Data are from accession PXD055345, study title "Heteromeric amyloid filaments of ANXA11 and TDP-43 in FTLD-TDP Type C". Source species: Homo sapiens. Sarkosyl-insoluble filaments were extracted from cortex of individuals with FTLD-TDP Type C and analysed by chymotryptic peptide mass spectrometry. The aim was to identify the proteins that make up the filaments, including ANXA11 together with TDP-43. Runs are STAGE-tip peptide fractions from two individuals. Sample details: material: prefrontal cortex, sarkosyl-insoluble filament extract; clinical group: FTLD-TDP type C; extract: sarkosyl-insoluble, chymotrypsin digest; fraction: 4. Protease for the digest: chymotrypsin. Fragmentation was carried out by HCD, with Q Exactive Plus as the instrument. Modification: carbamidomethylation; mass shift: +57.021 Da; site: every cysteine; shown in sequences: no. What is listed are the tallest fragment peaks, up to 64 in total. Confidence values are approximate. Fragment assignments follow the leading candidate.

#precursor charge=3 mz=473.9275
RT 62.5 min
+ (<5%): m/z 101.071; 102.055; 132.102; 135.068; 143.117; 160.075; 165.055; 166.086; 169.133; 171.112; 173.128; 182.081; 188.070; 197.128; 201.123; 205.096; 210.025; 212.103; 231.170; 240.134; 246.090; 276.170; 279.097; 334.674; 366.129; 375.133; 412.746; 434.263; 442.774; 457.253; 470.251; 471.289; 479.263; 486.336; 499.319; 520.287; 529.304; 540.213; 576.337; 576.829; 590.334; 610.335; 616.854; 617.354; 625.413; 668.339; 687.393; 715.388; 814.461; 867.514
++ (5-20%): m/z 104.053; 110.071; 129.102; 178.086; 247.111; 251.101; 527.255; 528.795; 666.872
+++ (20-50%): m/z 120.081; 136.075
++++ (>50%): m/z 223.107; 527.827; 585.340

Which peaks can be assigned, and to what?
m/z 101.071: imm. Q
m/z 132.102: y1
m/z 136.075: imm. Y
m/z 143.117: internal GL-CO
m/z 171.112: internal GL
m/z 223.107: a2
m/z 231.170: y2
m/z 251.101: b2
m/z 279.097: internal YD
m/z 366.129: b3
m/z 434.263: y7-NH3^2
m/z 442.774: y7^2
m/z 486.336: y4
m/z 499.319: y8^2
m/z 527.827: y9^2
m/z 576.337: y10-H2O^2
m/z 576.829: y10-NH3^2
m/z 585.340: y10^2
m/z 625.413: y5-NH3
m/z 666.872: y11^2
m/z 867.514: y7-NH3

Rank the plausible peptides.
SYDGLNQRVRVL 0.99

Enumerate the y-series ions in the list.
y1, y2, y4, y7, y8, y9, y10 and y11.

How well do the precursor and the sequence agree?
The m/z should be 473.9283 in theory, so the error is -1.6 ppm.